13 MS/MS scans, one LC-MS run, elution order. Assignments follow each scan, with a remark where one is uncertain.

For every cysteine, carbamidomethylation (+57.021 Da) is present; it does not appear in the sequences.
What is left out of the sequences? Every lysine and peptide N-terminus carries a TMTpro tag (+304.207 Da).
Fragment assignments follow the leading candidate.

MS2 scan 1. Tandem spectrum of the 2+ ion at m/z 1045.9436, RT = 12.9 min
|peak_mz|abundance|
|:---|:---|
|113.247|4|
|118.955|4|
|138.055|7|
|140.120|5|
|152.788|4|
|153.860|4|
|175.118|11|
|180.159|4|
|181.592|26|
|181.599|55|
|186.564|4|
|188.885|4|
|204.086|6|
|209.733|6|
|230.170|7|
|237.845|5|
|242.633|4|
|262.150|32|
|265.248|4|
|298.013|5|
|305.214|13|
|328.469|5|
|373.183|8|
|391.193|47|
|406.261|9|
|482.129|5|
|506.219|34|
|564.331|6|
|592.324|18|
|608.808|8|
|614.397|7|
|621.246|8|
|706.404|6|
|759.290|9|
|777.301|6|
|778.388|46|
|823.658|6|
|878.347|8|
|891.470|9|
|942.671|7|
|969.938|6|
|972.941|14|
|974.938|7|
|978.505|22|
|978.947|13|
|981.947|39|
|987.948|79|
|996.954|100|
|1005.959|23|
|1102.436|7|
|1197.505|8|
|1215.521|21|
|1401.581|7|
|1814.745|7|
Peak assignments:
175.118,y_1+
262.150,y_2+
391.193,y_3+
506.219,y_4+
621.246,y_5+
406.261,b_1+
592.324,b_3+
778.388,b_5+
891.470,b_6+
978.505,b_7+
608.808,b_9++
373.183,y_3-H2O+
777.301,y_7-H3PO4+
878.347,y_8-H3PO4+
1102.436,y_10-H3PO4+
1215.521,y_11-H3PO4+
1401.581,y_13-H3PO4+
564.331,a_3+
996.954,p-H3PO4++
305.214,intact tag
First choice: TGEADLSHTSS[+79.9663]DDESR [65%]; alternatively TGEADLSHTS[+79.9663]SDDESR [35%]

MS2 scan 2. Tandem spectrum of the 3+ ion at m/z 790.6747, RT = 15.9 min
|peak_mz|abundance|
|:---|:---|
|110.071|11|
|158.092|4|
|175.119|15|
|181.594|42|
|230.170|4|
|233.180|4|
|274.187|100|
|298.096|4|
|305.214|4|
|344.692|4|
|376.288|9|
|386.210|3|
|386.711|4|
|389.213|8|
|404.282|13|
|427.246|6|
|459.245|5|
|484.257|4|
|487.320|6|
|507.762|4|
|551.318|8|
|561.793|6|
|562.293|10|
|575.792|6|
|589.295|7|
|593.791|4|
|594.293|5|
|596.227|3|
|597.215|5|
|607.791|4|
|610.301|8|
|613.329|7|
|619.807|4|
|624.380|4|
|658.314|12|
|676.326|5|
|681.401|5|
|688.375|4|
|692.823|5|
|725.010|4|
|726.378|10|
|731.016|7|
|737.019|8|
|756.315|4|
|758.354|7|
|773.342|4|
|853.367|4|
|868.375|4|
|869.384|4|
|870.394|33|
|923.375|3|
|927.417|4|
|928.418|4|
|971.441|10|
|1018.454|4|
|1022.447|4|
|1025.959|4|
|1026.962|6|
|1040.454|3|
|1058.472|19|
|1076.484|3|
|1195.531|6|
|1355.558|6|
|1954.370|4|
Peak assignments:
175.119,y_1+
274.187,y_2+
389.213,y_3+
589.295,y_5+
676.326,y_6+
404.282,b_1+
551.318,b_2+
688.375,b_3+
344.692,b_3++
459.245,b_5++
607.791,b_7++
158.092,y_1-NH3+
658.314,y_6-H2O+
773.342,y_7-H2O+
870.394,y_8-H2O+
971.441,y_9-H3PO4+
1058.472,y_10-H3PO4+
1195.531,y_11-H3PO4+
1355.558,y_12-H3PO4+
487.320,b_2-CH4SO+
624.380,b_3-CH4SO+
386.210,b_4-H2O++
692.823,b_9-H3PO4++
376.288,a_1+
298.096,internal CH
110.071,imm(H)
305.214,intact tag
First choice: VM[+15.9949]HTQCHST[+79.9663]PDSAEDVR [55%]; alternatively VM[+15.9949]HTQCHSTPDS[+79.9663]AEDVR [40%]

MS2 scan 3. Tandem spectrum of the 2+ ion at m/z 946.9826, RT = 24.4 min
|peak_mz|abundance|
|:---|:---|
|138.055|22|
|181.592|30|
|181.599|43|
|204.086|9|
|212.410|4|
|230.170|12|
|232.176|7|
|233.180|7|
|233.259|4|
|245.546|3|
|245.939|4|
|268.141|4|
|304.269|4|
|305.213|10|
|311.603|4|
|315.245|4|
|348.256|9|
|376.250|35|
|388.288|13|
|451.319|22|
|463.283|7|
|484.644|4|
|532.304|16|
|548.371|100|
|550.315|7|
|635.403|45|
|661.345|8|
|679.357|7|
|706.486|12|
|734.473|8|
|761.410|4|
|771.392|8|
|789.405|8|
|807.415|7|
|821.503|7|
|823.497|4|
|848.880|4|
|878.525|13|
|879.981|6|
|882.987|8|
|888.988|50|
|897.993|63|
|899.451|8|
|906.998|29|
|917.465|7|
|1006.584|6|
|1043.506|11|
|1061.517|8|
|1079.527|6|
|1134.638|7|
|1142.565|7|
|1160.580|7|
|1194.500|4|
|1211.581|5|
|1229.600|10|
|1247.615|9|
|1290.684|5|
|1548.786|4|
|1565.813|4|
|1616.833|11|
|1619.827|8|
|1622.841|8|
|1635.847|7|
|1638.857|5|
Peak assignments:
451.319,y_1+
548.371,y_2+
635.403,y_3+
734.473,y_4+
821.503,y_5+
878.525,y_6+
1006.584,y_7+
1134.638,y_9+
376.250,b_1+
463.283,b_2+
532.304,b_3-H3PO4+
661.345,b_4-H3PO4+
789.405,b_6-H3PO4+
917.465,b_7-H3PO4+
1061.517,b_9-H3PO4+
1160.580,b_10-H3PO4+
1247.615,b_11-H3PO4+
348.256,a_1+
897.993,p-H3PO4++
305.213,intact tag
First choice: ASS[+79.9663]EGAQGSVSPK [98%]
Elemental formula: C64[13C]14H132N17[15N]4O30P

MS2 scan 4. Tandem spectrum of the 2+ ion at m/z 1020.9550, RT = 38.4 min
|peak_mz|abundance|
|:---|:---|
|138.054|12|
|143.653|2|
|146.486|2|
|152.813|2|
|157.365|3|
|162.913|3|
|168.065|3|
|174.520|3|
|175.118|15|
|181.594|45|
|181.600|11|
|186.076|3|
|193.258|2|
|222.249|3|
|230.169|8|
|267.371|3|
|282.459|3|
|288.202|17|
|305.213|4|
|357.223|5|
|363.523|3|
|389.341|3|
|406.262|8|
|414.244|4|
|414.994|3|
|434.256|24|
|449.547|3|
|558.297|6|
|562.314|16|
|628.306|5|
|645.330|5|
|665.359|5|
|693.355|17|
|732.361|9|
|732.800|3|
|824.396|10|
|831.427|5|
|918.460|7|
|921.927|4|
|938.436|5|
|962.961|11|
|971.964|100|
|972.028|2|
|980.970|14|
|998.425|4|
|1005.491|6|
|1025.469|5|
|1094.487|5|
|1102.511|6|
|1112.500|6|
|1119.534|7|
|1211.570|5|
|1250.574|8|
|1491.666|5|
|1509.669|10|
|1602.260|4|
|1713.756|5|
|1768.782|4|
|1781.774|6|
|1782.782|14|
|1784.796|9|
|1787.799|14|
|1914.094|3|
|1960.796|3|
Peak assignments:
175.118,y_1+
288.202,y_2+
434.256,b_1+
562.314,b_2+
693.355,b_3+
824.396,b_4+
938.436,b_5+
1025.469,b_6+
1112.500,b_7+
1211.570,b_8+
357.223,y_3-H3PO4+
414.244,y_4-H3PO4+
558.297,y_6-H3PO4+
645.330,y_7-H3PO4+
732.361,y_8-H3PO4+
831.427,y_9-H3PO4+
918.460,y_10-H3PO4+
998.425,y_10-H2O+
1005.491,y_11-H3PO4+
1119.534,y_12-H3PO4+
1250.574,y_13-H3PO4+
1509.669,y_15-H3PO4+
1094.487,b_7-H2O+
406.262,a_1+
665.359,a_3+
971.964,p-H3PO4++
305.213,intact tag
First choice: EQMMNSSVSSGSGS[+79.9663]LR [98%]
Elemental formula: C71[13C]7H135N22[15N]2O33PS2

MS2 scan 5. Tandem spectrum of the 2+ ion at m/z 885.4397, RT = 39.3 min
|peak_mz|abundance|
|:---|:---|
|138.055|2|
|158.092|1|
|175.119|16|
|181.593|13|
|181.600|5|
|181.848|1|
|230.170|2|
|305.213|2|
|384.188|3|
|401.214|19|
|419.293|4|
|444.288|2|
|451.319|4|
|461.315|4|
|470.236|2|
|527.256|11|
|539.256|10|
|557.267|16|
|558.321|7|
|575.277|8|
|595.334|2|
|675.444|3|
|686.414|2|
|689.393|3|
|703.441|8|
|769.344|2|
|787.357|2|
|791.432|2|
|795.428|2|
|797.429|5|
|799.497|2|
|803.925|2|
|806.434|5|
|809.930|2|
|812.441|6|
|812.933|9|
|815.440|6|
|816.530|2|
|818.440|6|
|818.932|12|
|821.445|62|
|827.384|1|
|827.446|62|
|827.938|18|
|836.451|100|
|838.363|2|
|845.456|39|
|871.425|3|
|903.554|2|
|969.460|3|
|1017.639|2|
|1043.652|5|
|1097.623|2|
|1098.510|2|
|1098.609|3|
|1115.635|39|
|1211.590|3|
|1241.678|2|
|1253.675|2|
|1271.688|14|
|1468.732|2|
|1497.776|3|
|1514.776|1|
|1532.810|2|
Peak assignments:
175.119,y_1+
401.214,y_3+
461.315,b_1+
703.441,b_3+
816.530,b_4+
903.554,b_5+
1115.635,b_7+
558.321,b_7++
158.092,y_1-NH3+
384.188,y_3-NH3+
470.236,y_4-H3PO4+
557.267,y_5-H3PO4+
769.344,y_7-H3PO4+
969.460,y_9-H3PO4+
1098.510,y_10-H3PO4+
1211.590,y_11-H3PO4+
686.414,b_3-NH3+
799.497,b_4-NH3+
1097.623,b_7-H2O+
1098.609,b_7-NH3+
1271.688,b_9-H3PO4+
1497.776,b_11-H3PO4+
675.444,a_3+
836.451,p-H3PO4++
305.213,intact tag
First choice: RLEISPDSS[+79.9663]PER [95%]
Elemental formula: C65[13C]7H122N19[15N]2O28P

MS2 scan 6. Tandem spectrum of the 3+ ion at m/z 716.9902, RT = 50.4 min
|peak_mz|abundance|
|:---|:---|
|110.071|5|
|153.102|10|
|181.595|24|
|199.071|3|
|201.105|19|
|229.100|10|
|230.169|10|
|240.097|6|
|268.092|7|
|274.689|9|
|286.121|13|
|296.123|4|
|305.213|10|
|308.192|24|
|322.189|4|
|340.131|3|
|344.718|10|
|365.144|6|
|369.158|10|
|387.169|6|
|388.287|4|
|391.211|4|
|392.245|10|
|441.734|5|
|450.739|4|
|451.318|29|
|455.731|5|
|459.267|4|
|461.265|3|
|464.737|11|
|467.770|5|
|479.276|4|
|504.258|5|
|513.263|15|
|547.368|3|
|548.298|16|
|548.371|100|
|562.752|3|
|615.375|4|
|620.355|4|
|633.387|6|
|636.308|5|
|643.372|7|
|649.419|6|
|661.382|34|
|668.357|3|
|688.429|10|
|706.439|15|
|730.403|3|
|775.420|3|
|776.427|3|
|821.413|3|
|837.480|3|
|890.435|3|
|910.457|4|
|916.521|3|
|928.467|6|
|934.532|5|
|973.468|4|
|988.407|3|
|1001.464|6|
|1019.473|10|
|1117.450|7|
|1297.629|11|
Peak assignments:
451.318,y_1+
548.371,y_2+
274.689,y_2++
649.419,y_3+
706.439,y_4+
837.480,y_5+
934.532,y_6+
467.770,y_6++
392.245,b_1+
479.276,b_2+
688.429,y_4-H2O+
344.718,y_4-H2O++
916.521,y_6-H2O+
461.265,b_2-H2O+
548.298,b_3-H3PO4+
661.382,b_4-H3PO4+
821.413,b_5-H3PO4+
988.407,b_6-H3PO4+
1117.450,b_7-H3PO4+
201.105,internal PM-CO
229.100,internal PM
286.121,internal PMG
387.169,internal PMGT
305.213,intact tag
First choice: SSS[+79.9663]LCS[+79.9663]EPMGTPK [95%]
Elemental formula: C71[13C]14H145N17[15N]4O34P2S2

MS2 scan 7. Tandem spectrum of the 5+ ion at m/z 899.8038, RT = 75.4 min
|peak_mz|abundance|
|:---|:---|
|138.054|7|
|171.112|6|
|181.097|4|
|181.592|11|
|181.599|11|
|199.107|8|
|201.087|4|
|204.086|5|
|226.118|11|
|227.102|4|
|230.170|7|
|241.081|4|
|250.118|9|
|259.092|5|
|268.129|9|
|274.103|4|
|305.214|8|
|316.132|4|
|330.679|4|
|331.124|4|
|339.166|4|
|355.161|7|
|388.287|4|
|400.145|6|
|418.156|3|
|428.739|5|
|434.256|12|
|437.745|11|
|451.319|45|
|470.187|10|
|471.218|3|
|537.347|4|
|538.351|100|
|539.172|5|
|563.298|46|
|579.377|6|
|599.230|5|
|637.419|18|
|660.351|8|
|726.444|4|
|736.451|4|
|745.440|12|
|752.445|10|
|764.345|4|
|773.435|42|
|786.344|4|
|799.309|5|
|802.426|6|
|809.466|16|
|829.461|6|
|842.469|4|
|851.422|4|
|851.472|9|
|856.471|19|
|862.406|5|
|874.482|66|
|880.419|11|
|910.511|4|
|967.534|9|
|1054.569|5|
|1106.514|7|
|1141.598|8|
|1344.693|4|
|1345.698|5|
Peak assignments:
451.319,y_1+
538.351,y_2+
637.419,y_3+
752.445,y_4+
809.466,y_5+
910.511,y_6+
967.534,y_7+
1054.569,y_8+
1141.598,y_9+
434.256,b_1+
563.298,b_2+
660.351,b_3+
773.435,b_4+
874.482,b_5+
1344.693,b_11+
856.471,b_5-H2O+
745.440,a_4+
171.112,internal TP-CO
181.097,internal TP-H2O
199.107,internal TP
201.087,internal EA
226.118,internal PQ
227.102,internal EP
241.081,internal EE-H2O
259.092,internal EE
274.103,internal TGD
331.124,internal GTGD
355.161,internal PQE
470.187,internal PQED
471.218,internal PTSAGG
599.230,internal PQEDE
305.214,intact tag
1345.698,b_11+ 13C
First choice: EEPITPTSAGGPMS[+79.9663]PQEDEAEEESDNELSSGTGDVSK [65%]; alternatively EEPITPTSAGGPMSPQEDEAEEES[+79.9663]DNELSSGTGDVSK [15%]

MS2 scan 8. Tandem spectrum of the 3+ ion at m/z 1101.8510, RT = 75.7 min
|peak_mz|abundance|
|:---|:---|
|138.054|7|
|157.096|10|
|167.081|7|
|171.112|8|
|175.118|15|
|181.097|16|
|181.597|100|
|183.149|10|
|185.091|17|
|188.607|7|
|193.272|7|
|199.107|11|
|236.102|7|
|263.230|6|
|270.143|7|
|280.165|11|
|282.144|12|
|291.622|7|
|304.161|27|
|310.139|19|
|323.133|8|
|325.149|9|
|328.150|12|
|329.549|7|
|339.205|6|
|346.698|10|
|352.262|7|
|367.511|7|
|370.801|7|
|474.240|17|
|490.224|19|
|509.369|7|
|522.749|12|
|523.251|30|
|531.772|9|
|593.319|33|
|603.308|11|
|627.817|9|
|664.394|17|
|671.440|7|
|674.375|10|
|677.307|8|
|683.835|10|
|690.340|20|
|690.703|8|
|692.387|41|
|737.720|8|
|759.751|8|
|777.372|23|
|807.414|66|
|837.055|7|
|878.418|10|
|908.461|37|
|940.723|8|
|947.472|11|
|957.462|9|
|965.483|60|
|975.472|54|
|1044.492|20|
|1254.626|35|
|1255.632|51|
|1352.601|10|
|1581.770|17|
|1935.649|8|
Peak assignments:
175.118,y_1+
304.161,y_2+
490.224,y_4+
603.308,y_5+
690.340,y_6+
777.372,y_7+
878.418,y_8+
975.472,y_9+
1352.601,y_12+
593.319,b_3+
692.387,b_4+
807.414,b_5+
908.461,b_6+
965.483,b_7+
957.462,y_9-H2O+
1044.492,y_10-H3PO4+
522.749,y_10-H3PO4++
1254.626,y_12-H3PO4+
627.817,y_12-H3PO4++
1581.770,y_15-H3PO4+
674.375,b_4-H2O+
947.472,b_7-H2O+
664.394,a_4+
157.096,internal PS-CO
167.081,internal PS-H2O
171.112,internal LG
181.097,internal TP-H2O
185.091,internal PS
199.107,internal TP
310.139,internal PTE-H2O
328.150,internal PTE
1255.632,y_12-H3PO4+ 13C
First choice: SNSVDTGPSSSLSTPTEPLS[+79.9663]PTSSLGEER [99%]
Elemental formula: C127[13C]7H221N34[15N]2O58P

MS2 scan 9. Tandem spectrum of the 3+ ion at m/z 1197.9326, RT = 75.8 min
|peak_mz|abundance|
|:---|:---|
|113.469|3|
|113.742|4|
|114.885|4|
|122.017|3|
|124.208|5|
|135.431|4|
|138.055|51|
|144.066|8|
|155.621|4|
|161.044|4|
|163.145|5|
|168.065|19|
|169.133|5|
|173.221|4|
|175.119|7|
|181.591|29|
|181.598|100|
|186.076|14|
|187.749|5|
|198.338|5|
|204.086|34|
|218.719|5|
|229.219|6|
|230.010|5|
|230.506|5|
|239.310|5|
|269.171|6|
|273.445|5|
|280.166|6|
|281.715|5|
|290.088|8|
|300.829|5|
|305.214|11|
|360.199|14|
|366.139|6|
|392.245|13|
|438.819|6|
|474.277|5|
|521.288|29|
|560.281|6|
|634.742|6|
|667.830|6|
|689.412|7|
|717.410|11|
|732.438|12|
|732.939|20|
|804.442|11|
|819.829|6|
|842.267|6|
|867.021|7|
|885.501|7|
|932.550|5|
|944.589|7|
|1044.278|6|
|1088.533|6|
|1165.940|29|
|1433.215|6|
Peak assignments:
175.119,y_1+
360.199,y_3+
560.281,y_5+
1088.533,y_10+
392.245,b_1+
521.288,b_2+
717.410,b_4+
804.442,b_5+
732.438,b_8++
885.501,b_6-H2O+
689.412,a_4+
305.214,intact tag
732.939,b_8++ 13C
First choice: SEPVSVQKPTVTSVCS[+79.9663]ESAQELAEGQR [35%]; alternatively SEPVSVQKPTVTS[+79.9663]VCSESAQELAEGQR [25%]; alternatively SEPVSVQKPTVT[+79.9663]SVCSESAQELAEGQR [15%]; alternatively SEPVSVQKPT[+79.9663]VTSVCSESAQELAEGQR [10%]

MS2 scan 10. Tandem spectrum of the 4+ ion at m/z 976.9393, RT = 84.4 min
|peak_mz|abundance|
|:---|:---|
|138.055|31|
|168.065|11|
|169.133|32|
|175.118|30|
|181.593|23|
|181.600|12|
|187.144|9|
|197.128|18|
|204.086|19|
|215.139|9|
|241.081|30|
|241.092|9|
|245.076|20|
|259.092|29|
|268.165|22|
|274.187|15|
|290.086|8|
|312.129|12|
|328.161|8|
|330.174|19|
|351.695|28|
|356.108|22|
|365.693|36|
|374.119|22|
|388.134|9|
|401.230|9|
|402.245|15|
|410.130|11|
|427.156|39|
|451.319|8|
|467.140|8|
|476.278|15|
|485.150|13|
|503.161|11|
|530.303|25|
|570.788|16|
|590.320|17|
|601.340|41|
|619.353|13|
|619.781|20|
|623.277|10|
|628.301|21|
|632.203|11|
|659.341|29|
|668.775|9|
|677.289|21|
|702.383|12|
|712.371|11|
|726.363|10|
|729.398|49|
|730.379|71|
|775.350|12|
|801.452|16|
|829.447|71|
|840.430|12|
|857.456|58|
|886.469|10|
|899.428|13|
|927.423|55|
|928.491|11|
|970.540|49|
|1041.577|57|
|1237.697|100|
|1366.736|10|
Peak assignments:
175.118,y_1+
274.187,y_2+
402.245,y_3+
530.303,y_4+
601.340,y_5+
729.398,y_6+
857.456,y_7+
970.540,y_8+
1041.577,y_9+
1237.697,y_11+
619.353,y_11++
1366.736,y_12+
476.278,b_2+
590.320,b_3+
927.423,b_6+
712.371,y_6-NH3+
840.430,y_7-NH3+
659.341,b_4-H3PO4+
730.379,b_5-H3PO4+
829.447,b_6-H3PO4+
886.469,b_7-H3PO4+
899.428,a_6+
169.133,internal PV-CO
187.144,internal LT-CO
197.128,internal PV
215.139,internal LT
241.081,internal EE-H2O
245.076,internal ED
259.092,internal EE
268.165,internal PVA
328.161,internal QQA
356.108,internal EED-H2O
374.119,internal EED
388.134,internal EEE
503.161,internal EEDE
First choice: GNNS[+79.9663]AVGS[+79.9663]NADLTIEEDEEEEPVALQQAQQVR [98%]
Elemental formula: C148[13C]7H253N43[15N]2O68P2

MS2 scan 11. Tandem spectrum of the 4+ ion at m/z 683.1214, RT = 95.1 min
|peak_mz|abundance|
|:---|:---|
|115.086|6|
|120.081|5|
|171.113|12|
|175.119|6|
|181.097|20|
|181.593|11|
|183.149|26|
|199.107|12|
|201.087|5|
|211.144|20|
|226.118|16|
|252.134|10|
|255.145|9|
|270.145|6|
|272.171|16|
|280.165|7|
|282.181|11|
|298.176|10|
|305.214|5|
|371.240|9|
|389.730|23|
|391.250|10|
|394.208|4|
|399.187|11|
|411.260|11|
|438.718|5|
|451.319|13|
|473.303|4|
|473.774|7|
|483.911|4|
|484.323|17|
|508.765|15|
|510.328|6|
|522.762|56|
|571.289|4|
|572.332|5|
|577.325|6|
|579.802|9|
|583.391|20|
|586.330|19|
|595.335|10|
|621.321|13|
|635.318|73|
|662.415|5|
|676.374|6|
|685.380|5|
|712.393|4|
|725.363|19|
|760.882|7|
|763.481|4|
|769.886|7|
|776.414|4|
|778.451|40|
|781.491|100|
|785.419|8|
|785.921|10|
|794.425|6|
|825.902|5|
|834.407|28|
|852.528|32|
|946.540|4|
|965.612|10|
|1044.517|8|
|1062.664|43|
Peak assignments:
175.119,y_1+
272.171,y_2+
371.240,y_3+
484.323,y_4+
583.391,y_5+
781.491,y_7+
391.250,y_7++
852.528,y_8+
965.612,y_9+
1062.664,y_10+
438.718,b_4++
1044.517,b_6+
522.762,b_6++
571.289,b_7++
635.318,b_8++
769.886,b_11++
834.407,b_12++
255.145,y_2-NH3+
763.481,y_7-H2O+
778.451,b_4-H3PO4+
389.730,b_4-H3PO4++
946.540,b_6-H3PO4+
473.774,b_6-H3PO4++
586.330,b_8-H3PO4++
685.380,b_10-H3PO4++
725.363,b_10-H2O++
760.882,b_11-H2O++
785.419,b_12-H3PO4++
825.902,b_12-NH3++
171.113,internal PT-CO
181.097,internal PT-H2O
183.149,internal PL-CO
199.107,internal PT
201.087,internal AE
211.144,internal PL
226.118,internal PQ
252.134,internal PTA-H2O
270.145,internal PTA
280.165,internal PTV-H2O
282.181,internal PLA
298.176,internal PTV
394.208,internal PAPQ
399.187,internal PTAE
411.260,internal PTVL
510.328,internal PTVLV
120.081,imm(F)
305.214,intact tag
785.921,b_12-H3PO4++ 13C
First choice: RFST[+79.9663]PAPQPTAEPLAPTVLVPR [65%]; alternatively RFS[+79.9663]TPAPQPTAEPLAPTVLVPR [30%]

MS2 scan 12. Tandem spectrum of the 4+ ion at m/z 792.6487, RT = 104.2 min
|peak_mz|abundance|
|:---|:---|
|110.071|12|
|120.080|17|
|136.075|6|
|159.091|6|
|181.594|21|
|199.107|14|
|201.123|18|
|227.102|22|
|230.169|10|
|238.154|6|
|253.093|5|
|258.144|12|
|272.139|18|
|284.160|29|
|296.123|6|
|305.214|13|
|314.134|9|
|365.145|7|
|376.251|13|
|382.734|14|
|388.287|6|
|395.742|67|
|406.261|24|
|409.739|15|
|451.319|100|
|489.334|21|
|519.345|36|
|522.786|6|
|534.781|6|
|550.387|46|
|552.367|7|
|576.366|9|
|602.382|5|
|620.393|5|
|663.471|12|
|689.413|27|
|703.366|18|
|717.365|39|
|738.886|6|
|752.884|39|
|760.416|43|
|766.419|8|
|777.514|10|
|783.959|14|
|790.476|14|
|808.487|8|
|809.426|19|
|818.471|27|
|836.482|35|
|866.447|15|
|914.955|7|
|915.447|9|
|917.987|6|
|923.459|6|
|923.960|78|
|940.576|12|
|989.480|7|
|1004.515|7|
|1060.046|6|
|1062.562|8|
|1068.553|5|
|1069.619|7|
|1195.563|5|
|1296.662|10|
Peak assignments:
451.319,y_1+
550.387,y_2+
663.471,y_3+
777.514,y_4+
940.576,y_5+
1069.619,y_6+
1004.515,y_15++
406.261,b_1+
519.345,b_2+
620.393,b_3+
602.382,b_3-H2O+
689.413,b_4-H3PO4+
836.482,b_5-H3PO4+
296.123,internal PES-H2O
314.134,internal PES
110.071,imm(H)
120.080,imm(F)
136.075,imm(Y)
305.214,intact tag
First choice: TLTS[+79.9663]FPESSAEQALDHEYNLVK [95%]
Elemental formula: C125[13C]14H218N29[15N]4O48P

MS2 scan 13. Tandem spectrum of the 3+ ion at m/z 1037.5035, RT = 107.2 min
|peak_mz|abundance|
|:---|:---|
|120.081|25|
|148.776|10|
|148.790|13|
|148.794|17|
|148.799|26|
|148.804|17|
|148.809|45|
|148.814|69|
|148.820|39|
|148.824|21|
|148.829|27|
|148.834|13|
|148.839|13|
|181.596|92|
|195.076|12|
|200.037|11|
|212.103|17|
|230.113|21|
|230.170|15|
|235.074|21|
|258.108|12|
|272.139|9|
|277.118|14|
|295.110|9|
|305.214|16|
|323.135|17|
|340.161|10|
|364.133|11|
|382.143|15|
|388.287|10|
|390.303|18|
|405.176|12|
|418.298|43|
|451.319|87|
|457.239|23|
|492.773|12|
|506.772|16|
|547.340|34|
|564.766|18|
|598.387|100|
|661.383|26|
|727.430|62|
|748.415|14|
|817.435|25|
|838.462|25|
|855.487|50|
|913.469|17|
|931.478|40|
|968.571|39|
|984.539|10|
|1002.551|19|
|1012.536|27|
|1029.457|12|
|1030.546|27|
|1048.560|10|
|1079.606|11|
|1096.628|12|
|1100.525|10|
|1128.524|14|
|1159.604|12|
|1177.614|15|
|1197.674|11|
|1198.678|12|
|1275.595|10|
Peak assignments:
451.319,y_1+
598.387,y_2+
727.430,y_3+
855.487,y_4+
968.571,y_5+
1096.628,y_6+
1197.674,y_7+
418.298,b_1+
547.340,b_2+
661.383,b_4+
748.415,b_5+
1029.457,b_7+
1128.524,b_8+
1275.595,b_9+
838.462,y_4-NH3+
1079.606,y_6-NH3+
817.435,b_6-H3PO4+
931.478,b_7-H3PO4+
1030.546,b_8-H3PO4+
1177.614,b_9-H3PO4+
390.303,a_1+
1100.525,a_8+
212.103,internal QT-H2O
230.113,internal QT
235.074,internal SM[+15.9949]
258.108,internal EQ
277.118,internal FE
295.110,internal M[+15.9949]F
364.133,internal FSM[+15.9949]-H2O
382.143,internal FSM[+15.9949]
405.176,internal FEQ
120.081,imm(F)
305.214,intact tag
1198.678,y_7+ 13C
First choice: IEGGSS[+79.9663]NVFSM[+15.9949]FEQTQIQEFK [95%]; alternatively IEGGS[+79.9663]SNVFSM[+15.9949]FEQTQIQEFK [5%]
Elemental formula: C122[13C]14H211N28[15N]4O46PS

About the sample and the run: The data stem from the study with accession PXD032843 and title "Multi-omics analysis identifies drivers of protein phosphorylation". This one is from Mus musculus. Conditions of this sample: strain: Collaborative Cross strains (mixed in multiplex); material: heart; treatment: fasted 6 hours; extract: Fe-NTA phosphopeptide enrichment; multiplexed samples: male and female mice of 58 Collaborative Cross strains plus pooled reference. Cleavage enzyme: trypsin. Precursors were fragmented using HCD.